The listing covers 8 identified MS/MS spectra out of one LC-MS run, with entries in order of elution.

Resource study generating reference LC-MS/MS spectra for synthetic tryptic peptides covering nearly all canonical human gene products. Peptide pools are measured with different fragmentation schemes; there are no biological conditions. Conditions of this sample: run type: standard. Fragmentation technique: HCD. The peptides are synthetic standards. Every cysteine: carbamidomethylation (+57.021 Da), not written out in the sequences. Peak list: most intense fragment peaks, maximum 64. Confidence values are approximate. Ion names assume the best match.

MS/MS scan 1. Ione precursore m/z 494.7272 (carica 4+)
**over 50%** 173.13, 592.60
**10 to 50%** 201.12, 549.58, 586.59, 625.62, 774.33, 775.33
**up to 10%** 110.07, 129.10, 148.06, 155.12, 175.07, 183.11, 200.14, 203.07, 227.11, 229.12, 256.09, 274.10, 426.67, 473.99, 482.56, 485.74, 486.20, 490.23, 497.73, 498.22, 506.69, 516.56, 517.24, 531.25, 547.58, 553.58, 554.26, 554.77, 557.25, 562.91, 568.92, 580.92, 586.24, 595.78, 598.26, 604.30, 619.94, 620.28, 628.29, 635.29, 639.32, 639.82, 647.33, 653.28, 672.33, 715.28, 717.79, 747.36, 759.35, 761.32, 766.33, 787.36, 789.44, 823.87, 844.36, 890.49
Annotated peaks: 227.11 is y2 +HA, 586.24 is y5 +NMN, 715.28 is y6 +E, 426.67 is y7²⁺ +H, 506.69 is y8²⁺ +C, 717.79 is y11²⁺ +ERH, 774.33 is y12²⁺ +L, 516.56 is y12³⁺, 823.87 is y13²⁺ +V, 549.58 is y13³⁺, 592.60 is y14³⁺ +E, 625.62 is y15³⁺ +V, 201.12 is b2 +TV, 183.11 is b2-H2O, 554.26 is b9-NH3²⁺, 173.13 is a2, 490.23 is precursor-H2O⁴⁺, 229.12 is int VE, 110.07 is Imm-H
Interpretation: TVEVLERHCHENMNHA
Est. probability: 0.99
Observed mass: 1974.880 Da

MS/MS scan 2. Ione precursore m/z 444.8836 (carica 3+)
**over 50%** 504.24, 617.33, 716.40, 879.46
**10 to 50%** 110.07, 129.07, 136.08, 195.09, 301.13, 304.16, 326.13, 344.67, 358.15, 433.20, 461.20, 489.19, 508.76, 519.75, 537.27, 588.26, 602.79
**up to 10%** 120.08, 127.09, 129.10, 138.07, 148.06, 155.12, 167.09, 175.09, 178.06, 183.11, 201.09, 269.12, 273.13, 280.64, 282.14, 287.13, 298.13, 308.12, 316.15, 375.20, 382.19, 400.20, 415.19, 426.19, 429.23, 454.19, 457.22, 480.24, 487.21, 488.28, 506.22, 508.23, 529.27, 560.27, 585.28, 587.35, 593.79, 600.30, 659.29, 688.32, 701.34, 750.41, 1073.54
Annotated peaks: 148.06 is y1 +E, 304.16 is y2 +R, 433.20 is y3 +E, 504.24 is y4 +A, 617.33 is y5 +L, 879.46 is y7 +YV, 508.76 is y8²⁺ +H, 1073.54 is y9 +G, 537.27 is y9²⁺, 602.79 is y10²⁺ +M, 129.07 is b2 +GA, 454.19 is b5 +MGH, 287.13 is y2-NH3, 415.19 is y3-H2O, 487.21 is y4-NH3, 600.30 is y5-NH3, 593.79 is y10-H2O²⁺, 426.19 is a5, 167.09 is int GH-CO, 195.09 is int GH, 201.09 is int AE, 273.13 is int HY-CO, 301.13 is int HY, 326.13 is int MGH, 358.15 is int GHY, 400.20 is int HYV, 457.22 is int GHYV, 489.19 is int MGHY, 110.07 is Imm-H, 136.08 is Imm-Y
Interpretation: GAMGHYVLAERE
Est. probability: 0.99
Observed mass: 1331.629 Da

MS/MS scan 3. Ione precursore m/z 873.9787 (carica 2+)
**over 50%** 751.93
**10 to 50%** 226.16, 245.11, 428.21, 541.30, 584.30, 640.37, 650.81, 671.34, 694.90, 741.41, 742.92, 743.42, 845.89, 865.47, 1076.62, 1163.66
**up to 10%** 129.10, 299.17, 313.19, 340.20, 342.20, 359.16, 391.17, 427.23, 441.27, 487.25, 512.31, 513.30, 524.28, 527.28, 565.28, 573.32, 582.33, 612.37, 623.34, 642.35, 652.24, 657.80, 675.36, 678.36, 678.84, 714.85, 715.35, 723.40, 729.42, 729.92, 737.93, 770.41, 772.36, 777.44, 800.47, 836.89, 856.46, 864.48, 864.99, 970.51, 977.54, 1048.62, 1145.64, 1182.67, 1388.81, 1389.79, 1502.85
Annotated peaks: 245.11 is y2 +PE, 359.16 is y3 +N, 487.25 is y4 +K, 584.30 is y5 +P, 671.34 is y6 +S, 770.41 is y7 +V, 970.51 is y9 +SL, 1182.67 is y11 +IV, 565.28 is b5, 678.36 is b6 +I, 777.44 is b7 +V, 977.54 is b9 +SL, 1076.62 is b10 +V, 1163.66 is b11 +S, 582.33 is b11²⁺, 1388.81 is b13 +PK, 694.90 is b13²⁺, 1502.85 is b14 +N, 751.93 is b14²⁺, 1145.64 is b11-H2O, 573.32 is b11-H2O²⁺, 742.92 is b14-H2O²⁺, 743.42 is b14-NH3²⁺, 1048.62 is a10, 865.47 is precursor-NH3²⁺, 226.16 is int PK, 313.19 is int SPK, 340.20 is int PKN, 427.23 is int SPKN
Interpretation: VHRGDIVSLVSPKNPE
Est. probability: 0.99
Observed mass: 1745.943 Da

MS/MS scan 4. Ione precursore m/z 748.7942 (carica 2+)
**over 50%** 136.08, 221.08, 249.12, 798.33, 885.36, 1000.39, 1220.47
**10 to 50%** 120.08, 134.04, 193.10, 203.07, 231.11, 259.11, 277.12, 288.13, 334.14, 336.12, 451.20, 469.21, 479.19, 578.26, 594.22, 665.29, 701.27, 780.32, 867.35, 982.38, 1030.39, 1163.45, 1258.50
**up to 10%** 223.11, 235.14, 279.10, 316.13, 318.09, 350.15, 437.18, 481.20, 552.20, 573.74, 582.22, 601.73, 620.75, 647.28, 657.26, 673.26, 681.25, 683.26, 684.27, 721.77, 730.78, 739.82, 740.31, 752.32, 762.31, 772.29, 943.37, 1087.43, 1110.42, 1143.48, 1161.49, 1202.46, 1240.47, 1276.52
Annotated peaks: 134.04 is y1 +D, 221.08 is y2 +S, 701.27 is y6, 798.33 is y7 +P, 885.36 is y8 +S, 1000.39 is y9 +D, 1163.45 is y10 +Y, 582.22 is y10²⁺, 1220.47 is y11 +G, 684.27 is y12²⁺ +F, 277.12 is b2 +EF, 334.14 is b3 +G, 1161.49 is b10, 1276.52 is b11 +D, 203.07 is y2-H2O, 318.09 is y3-H2O, 683.26 is y6-H2O, 780.32 is y7-H2O, 867.35 is y8-H2O, 982.38 is y9-H2O, 1202.46 is y11-H2O, 601.73 is y11-H2O²⁺, 259.11 is b2-H2O, 316.13 is b3-H2O, 479.19 is b4-H2O, 594.22 is b5-H2O, 681.25 is b6-H2O, 1030.39 is b9-H2O, 1143.48 is b10-H2O, 1258.50 is b11-H2O, 673.26 is b12-H2O²⁺, 249.12 is a2, 279.10 is int YD, 336.12 is int GYD, 350.15 is int PHD, 437.18 is int DSPH, 481.20 is int HDLD, 578.26 is int PHDLD, 665.29 is int PHDLDS, 120.08 is Imm-F, 136.08 is Imm-Y
Interpretation: EFGYDSPHDLDSD
Est. probability: 0.99
Observed mass: 1495.574 Da

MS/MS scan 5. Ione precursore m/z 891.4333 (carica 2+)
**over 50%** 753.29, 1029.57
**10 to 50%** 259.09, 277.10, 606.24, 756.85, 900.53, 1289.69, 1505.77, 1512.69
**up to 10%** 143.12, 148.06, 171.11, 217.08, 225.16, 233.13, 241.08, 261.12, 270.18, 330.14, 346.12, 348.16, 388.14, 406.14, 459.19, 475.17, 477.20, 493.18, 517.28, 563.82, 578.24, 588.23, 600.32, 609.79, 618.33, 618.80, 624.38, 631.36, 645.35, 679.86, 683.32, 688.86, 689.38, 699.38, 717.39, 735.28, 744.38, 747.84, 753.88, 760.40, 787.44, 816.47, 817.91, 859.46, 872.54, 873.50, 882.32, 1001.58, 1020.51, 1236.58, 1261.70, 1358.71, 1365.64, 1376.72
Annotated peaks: 148.06 is y1 +E, 277.10 is y2 +E, 406.14 is y3 +E, 493.18 is y4 +S, 753.29 is y6 +PY, 1512.69 is y12, 756.85 is y12²⁺, 171.11 is b2 +GL, 270.18 is b3 +V, 624.38 is b6 +PRT, 787.44 is b7 +Y, 900.53 is b8 +L, 1029.57 is b9 +E, 563.82 is b10²⁺ +P, 1289.69 is b11 +Y, 645.35 is b11²⁺, 1376.72 is b12 +S, 688.86 is b12²⁺, 1505.77 is b13 +E, 817.91 is b14²⁺ +E, 259.09 is y2-H2O, 388.14 is y3-H2O, 475.17 is y4-H2O, 735.28 is y6-H2O, 747.84 is y12-H2O²⁺, 1358.71 is b12-H2O, 679.86 is b12-H2O²⁺, 744.38 is b13-H2O²⁺, 143.12 is a2, 872.54 is a8, 1001.58 is a9, 1261.70 is a11, 217.08 is int SE, 233.13 is int PY-CO, 261.12 is int PY, 330.14 is int PYS-H2O, 346.12 is int SEE, 348.16 is int PYS, 477.20 is int EPYS, 606.24 is int PYSEE, 631.36 is int PRTYL, 760.40 is int PRTYLE
Interpretation: GLVPRTYLEPYSEEE
Est. probability: 0.99
Observed mass: 1780.852 Da

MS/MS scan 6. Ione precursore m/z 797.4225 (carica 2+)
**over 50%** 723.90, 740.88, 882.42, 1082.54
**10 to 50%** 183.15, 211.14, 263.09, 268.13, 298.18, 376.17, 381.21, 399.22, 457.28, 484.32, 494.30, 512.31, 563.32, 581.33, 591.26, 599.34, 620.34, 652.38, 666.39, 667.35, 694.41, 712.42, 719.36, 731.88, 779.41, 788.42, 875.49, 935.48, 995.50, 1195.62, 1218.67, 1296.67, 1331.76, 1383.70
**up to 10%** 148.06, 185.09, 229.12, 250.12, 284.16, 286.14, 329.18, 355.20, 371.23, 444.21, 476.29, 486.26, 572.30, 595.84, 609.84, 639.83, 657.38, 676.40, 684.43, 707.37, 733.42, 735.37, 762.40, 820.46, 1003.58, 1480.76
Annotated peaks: 148.06 is y1 +E, 263.09 is y2 +D, 376.17 is y3 +L, 591.26 is y6 +SGA, 719.36 is y7 +K, 882.42 is y8 +Y, 995.50 is y9 +L, 1082.54 is y10 +S, 1195.62 is y11 +L, 1296.67 is y12 +T, 1383.70 is y13 +S, 1480.76 is y14 +P, 740.88 is y14²⁺, 211.14 is b2 +LP, 298.18 is b3 +S, 399.22 is b4 +T, 512.31 is b5 +L, 599.34 is b6 +S, 712.42 is b7 +L, 875.49 is b8 +Y, 1003.58 is b9 +K, 1218.67 is b12 +SGA, 609.84 is b12²⁺, 1331.76 is b13 +L, 666.39 is b13²⁺, 723.90 is b14²⁺ +D, 639.83 is y12-H2O²⁺, 731.88 is y14-H2O²⁺, 381.21 is b4-H2O, 494.30 is b5-H2O, 581.33 is b6-H2O, 694.41 is b7-H2O, 657.38 is b13-H2O²⁺, 183.15 is a2, 371.23 is a4, 484.32 is a5, 684.43 is a7, 788.42 is precursor-H2O²⁺, 185.09 is int PS, 229.12 is int LD, 268.13 is int PST-H2O, 286.14 is int PST, 329.18 is int SGAL
Interpretation: LPSTLSLYKSGALDE
Est. probability: 0.99
Observed mass: 1592.830 Da

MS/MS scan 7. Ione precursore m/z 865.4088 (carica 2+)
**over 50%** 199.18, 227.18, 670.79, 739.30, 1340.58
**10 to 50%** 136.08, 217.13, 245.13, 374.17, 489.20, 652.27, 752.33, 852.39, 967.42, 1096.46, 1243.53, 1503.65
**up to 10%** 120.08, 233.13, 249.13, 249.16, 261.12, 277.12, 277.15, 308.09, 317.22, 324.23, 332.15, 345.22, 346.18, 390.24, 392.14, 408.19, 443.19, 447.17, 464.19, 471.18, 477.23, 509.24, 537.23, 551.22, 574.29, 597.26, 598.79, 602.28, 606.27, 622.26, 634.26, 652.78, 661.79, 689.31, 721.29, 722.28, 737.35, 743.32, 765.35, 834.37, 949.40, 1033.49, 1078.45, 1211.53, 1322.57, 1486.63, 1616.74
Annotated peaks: 308.09 is y2 +CE, 464.19 is y3 +R, 551.22 is y4 +S, 652.27 is y5 +T, 739.30 is y6 +S, 852.39 is y7 +I, 967.42 is y8 +D, 1096.46 is y9 +E, 1243.53 is y10 +F, 622.26 is y10²⁺, 1340.58 is y11 +P, 670.79 is y11²⁺, 1503.65 is y12 +Y, 752.33 is y12²⁺, 1616.74 is y13 +L, 227.18 is b2 +IL, 390.24 is b3 +Y, 447.17 is y3-NH3, 634.26 is y5-H2O, 721.29 is y6-H2O, 722.28 is y6-NH3, 949.40 is y8-H2O, 1078.45 is y9-H2O, 1322.57 is y11-H2O, 661.79 is y11-H2O²⁺, 1486.63 is y12-NH3, 743.32 is y12-H2O²⁺, 199.18 is a2, 217.13 is int PF-CO, 233.13 is int YP-CO, 245.13 is int PF, 249.16 is int LY-CO, 261.12 is int YP, 277.12 is int FE, 277.15 is int LY, 374.17 is int PFE, 392.14 is int FED, 408.19 is int YPF, 489.20 is int PFED, 537.23 is int YPFE, 602.28 is int PFEDI, 689.31 is int PFEDIS, 120.08 is Imm-F, 136.08 is Imm-Y
Interpretation: ILYPFEDISTSRCE
Est. probability: 0.99
Observed mass: 1728.803 Da

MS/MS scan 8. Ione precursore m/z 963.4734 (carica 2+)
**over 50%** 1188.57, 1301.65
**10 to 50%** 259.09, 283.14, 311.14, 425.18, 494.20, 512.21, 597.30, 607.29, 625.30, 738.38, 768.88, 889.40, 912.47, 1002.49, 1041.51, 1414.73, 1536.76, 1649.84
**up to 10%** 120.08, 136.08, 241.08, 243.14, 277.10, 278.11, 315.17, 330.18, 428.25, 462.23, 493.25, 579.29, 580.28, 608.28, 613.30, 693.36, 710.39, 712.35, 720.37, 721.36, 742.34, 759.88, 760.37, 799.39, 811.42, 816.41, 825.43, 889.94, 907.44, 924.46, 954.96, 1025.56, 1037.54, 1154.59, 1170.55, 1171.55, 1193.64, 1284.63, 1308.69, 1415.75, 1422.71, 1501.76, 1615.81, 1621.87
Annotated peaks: 277.10 is y2 +EE, 889.40 is y7, 1002.49 is y8 +I, 1188.57 is y9 +W, 1301.65 is y10 +I, 1414.73 is y11 +L, 1501.76 is y12 +S, 1615.81 is y13 +N, 311.14 is b2 +FY, 425.18 is b3 +N, 512.21 is b4 +S, 625.30 is b5 +L, 738.38 is b6 +I, 924.46 is b7 +W, 1037.54 is b8 +I, 1193.64 is b9 +R, 1422.71 is b11 +DN, 1536.76 is b12 +N, 768.88 is b12²⁺, 1649.84 is b13 +I, 825.43 is b13²⁺, 889.94 is b14²⁺ +E, 259.09 is y2-H2O, 1170.55 is y9-H2O, 1171.55 is y9-NH3, 1284.63 is y10-NH3, 494.20 is b4-H2O, 607.29 is b5-H2O, 720.37 is b6-H2O, 721.36 is b6-NH3, 907.44 is b7-NH3, 759.88 is b12-H2O²⁺, 760.37 is b12-NH3²⁺, 283.14 is a2, 597.30 is a5, 710.39 is a6, 954.96 is precursor-NH3²⁺, 243.14 is int IE, 278.11 is int YN, 315.17 is int NSL, 428.25 is int NSLI, 120.08 is Imm-F, 136.08 is Imm-Y
Interpretation: FYNSLIWIRDNNIEE
Est. probability: 0.99
Observed mass: 1924.932 Da